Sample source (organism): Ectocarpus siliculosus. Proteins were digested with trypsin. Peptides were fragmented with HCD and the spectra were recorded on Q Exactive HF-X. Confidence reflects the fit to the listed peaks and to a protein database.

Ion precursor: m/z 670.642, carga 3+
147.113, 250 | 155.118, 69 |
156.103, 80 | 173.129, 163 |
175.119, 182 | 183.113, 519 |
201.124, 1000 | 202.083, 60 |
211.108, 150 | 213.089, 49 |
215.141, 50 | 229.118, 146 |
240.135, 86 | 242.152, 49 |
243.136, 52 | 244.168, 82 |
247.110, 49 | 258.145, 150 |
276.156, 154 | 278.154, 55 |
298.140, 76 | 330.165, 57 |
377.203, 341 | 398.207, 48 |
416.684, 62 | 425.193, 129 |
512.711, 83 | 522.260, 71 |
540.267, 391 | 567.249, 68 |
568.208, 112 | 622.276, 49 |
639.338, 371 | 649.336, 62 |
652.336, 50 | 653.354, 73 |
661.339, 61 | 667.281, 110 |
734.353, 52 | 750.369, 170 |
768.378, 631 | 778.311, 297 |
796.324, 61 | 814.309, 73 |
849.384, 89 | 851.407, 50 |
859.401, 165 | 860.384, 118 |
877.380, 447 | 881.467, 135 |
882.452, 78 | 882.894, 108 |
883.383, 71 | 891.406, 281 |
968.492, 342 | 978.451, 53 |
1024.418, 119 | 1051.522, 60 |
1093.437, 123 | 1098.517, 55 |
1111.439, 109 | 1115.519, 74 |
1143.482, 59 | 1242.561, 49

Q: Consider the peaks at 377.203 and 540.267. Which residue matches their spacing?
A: The spacing of 163.064 matches tyrosine (Y), whose residue mass is 163.063.

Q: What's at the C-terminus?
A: Lysine, written K.

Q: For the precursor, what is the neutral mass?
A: The neutral mass is 2008.904 Da, from (m/z − 1.00728) × 3.

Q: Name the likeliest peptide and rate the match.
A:
1. EVSNNHDVM(ox)SLEVYTEK [0.99]

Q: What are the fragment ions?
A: a(2) (201.124); y(6) (768.378); b(8)-H2O (877.380); y(4) (540.267); y(5) (639.338); y(8) (968.492); y(3) (377.203); b(7)-H2O (778.311); y(15)^2 (891.406); y(1) (147.113); y(6)-H2O (750.369); y(15)-CH4SO^2 (859.401); y(2) (276.156); b(2)-H2O (211.108); y(2)-H2O (258.145); b(2) (229.118); y(7) (881.467); b(9)-H2O (1024.418); b(10)-H2O (1111.439); y(15)-NH3^2 (882.894); b(9)-H2O^2 (512.711); b(3)-H2O (298.140); y(9) (1115.519); y(4)-H2O (522.260); b(7) (796.324); int SN (202.083); int SLE (330.165); int LE (243.136); int LE-CO (215.141); int VM(ox) (247.110)

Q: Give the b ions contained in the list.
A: b2 and b7.